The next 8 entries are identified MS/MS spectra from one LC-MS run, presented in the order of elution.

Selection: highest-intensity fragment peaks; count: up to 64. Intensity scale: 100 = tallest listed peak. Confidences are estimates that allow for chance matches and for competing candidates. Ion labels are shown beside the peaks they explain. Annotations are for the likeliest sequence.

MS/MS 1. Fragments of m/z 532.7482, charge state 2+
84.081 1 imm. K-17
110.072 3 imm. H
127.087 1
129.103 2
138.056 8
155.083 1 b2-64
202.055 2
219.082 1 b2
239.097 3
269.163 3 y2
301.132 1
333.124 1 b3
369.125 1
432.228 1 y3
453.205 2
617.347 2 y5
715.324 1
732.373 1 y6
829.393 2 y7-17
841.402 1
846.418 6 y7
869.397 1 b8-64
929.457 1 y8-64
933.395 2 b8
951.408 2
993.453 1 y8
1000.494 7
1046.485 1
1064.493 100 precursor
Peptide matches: {"AM[Oxidation]NDGKYHL": 0.90}
Chemical formula: C45H69N13O15S; Precursor mass error: +5.8 ppm; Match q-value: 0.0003; Protein: Anaphase-promoting complex subunit 5 (ANAPC5, Q9UJX4); Position in protein: 519-527; Protein's organism: Homo sapiens

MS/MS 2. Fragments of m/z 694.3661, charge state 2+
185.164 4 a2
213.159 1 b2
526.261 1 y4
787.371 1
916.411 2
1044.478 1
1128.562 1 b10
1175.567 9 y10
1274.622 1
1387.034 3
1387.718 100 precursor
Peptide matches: {"VISAEKAYHEQL": 0.90}
Chemical formula: C62H98N16O20; Precursor mass error: +2.4 ppm; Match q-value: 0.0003

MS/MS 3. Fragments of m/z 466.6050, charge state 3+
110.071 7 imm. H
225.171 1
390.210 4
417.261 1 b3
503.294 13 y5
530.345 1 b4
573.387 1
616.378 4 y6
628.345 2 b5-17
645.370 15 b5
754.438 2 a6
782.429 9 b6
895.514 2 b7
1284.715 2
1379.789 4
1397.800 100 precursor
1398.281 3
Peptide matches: {"RIFLDHIGGTRL": 0.90}
Chemical formula: C63H104N20O16; Precursor mass error: -0.5 ppm; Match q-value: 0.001; Protein: Protein yippee-like 5 (YPEL5, P62699); Position in protein: 3-14; Protein's organism: Homo sapiens

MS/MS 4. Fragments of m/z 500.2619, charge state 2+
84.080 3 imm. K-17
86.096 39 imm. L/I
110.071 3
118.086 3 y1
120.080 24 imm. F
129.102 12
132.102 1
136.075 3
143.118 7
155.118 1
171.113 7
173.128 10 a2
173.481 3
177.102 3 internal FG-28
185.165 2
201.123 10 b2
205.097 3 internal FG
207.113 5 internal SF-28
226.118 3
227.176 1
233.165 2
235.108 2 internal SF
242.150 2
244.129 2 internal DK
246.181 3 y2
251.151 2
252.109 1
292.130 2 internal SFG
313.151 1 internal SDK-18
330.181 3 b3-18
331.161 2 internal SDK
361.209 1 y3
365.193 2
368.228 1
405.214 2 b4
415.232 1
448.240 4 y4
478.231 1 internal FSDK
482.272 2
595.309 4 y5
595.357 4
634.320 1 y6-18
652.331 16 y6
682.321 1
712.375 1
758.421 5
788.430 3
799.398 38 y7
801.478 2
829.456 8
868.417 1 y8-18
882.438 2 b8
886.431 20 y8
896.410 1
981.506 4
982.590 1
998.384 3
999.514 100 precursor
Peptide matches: {"LSFGFSDKV": 0.99}
Chemical formula: C47H70N10O14; Precursor mass error: +1.9 ppm; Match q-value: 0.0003; Protein: MORC family CW-type zinc finger protein 3 (MORC3, Q14149); Position in protein: 81-89; Protein's organism: Homo sapiens
Probable second peptide in the scan: GLAYINHLV, charge 2, m/z 500.29; its peaks: 171.113 is b2, 242.150 is b3, 368.228 is y3, 482.272 is y4, 595.357 is y5, 758.421 is y6, 829.456 is y7

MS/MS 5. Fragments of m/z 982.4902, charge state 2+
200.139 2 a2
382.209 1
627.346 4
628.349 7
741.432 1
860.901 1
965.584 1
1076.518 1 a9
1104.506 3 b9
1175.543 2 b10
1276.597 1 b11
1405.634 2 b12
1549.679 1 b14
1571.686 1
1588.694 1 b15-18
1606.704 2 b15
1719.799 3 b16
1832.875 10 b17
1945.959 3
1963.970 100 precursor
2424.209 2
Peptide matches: {"NIYEQRGNEATEGSGLLL": 0.90}
Chemical formula: C83H134N24O31; Precursor mass error: +0.6 ppm; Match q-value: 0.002; Protein: Zinc finger FYVE domain-containing protein 9 (ZFYVE9, O95405); Position in protein: 518-535; Protein's organism: Homo sapiens

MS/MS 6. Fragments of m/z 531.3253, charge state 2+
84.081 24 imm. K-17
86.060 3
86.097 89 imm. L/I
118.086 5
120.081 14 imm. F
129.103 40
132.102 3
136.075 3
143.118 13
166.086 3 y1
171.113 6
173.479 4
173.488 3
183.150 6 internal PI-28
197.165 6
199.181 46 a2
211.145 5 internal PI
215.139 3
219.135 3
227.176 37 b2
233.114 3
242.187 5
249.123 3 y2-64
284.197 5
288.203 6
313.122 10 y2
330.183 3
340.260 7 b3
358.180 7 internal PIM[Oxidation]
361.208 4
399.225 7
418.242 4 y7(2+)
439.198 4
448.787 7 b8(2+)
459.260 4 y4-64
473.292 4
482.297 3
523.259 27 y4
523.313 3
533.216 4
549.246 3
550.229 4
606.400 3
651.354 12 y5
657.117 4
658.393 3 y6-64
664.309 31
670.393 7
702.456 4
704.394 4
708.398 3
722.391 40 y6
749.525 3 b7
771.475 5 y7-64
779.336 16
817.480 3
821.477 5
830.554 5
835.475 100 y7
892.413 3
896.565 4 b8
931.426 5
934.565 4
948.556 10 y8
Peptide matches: {"ILIAKPIM[Oxidation]F": 0.99}
Chemical formula: C52H88N10O11S; Precursor mass error: +0.5 ppm; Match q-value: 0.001; Protein: Ras GTPase-activating protein-binding protein 2 (G3BP2, Q9UN86); Position in protein: 388-396; Protein's organism: Homo sapiens
Probable second peptide in the scan: KLLSFLKDV, charge 2, m/z 531.83; its peaks: 118.086 is y1, 233.114 is y2, 242.187 is b2, 361.208 is y3, 702.456 is b6, 708.398 is y6, 821.477 is y7, 830.554 is b7, 934.565 is y8

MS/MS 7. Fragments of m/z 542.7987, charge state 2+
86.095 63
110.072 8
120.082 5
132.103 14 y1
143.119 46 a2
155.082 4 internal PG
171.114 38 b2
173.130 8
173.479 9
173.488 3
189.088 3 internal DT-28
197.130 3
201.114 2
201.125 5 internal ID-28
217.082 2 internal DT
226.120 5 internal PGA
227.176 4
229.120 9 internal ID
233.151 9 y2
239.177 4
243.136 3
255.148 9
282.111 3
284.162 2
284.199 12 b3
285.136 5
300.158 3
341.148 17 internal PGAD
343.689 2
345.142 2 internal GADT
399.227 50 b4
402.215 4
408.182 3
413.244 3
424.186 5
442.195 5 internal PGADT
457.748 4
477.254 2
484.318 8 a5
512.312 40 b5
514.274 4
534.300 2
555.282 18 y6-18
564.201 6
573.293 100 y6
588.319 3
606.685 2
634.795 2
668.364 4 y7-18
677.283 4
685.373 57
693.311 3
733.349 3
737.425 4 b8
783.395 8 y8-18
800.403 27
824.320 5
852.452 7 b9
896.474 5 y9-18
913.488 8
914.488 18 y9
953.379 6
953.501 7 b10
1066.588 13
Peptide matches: {"AVIDIPGADTL": 0.99}
Chemical formula: C48H81N11O17; Precursor mass error: +1.5 ppm; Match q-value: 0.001; Protein: Long-chain-fatty-acid--CoA ligase 4 (ACSL4, O60488); Position in protein: 69-79; Protein's organism: Homo sapiens
Probable second peptide in the scan: GLLDPSVFHV, charge 2, m/z 542.30; its peaks: 255.148 is y2, 402.215 is y3, 588.319 is y5, 685.373 is y6, 800.403 is y7, 913.488 is y8

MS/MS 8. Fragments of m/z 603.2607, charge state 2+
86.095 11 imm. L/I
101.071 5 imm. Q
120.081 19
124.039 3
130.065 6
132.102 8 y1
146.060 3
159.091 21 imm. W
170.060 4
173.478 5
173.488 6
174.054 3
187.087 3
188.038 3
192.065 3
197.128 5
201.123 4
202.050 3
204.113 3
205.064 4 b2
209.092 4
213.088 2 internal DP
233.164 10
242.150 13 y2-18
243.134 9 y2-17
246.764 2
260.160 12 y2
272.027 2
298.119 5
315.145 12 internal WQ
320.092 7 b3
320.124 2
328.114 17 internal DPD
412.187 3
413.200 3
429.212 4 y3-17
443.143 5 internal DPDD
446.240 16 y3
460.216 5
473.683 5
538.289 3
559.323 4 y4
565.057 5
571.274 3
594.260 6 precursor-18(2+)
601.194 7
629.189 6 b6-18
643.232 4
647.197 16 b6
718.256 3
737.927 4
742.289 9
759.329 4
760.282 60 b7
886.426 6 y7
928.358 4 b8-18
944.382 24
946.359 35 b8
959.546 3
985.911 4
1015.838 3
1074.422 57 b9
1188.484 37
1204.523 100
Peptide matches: {"GM[Oxidation]DPDDIWQL": 0.99}
Chemical formula: C52H76N12O19S; Precursor mass error: -0.2 ppm; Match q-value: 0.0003; Protein: Signal peptidase complex subunit 2 (SPCS2, Q15005); Position in protein: 150-159; Protein's organism: Homo sapiens

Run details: The specimen is from Homo sapiens. Recorded for this sample: run type: fraction series; strain: SK-N-MC expressing HLA-A*02:01; material: cells; health: Ewing sarcoma; treatment: untreated; extract: HLA class I peptides (bb7.2 immunoprecipitation); fraction: 5. The peptides were not produced by a protease digestion step. Mass spectrometer: Orbitrap Fusion.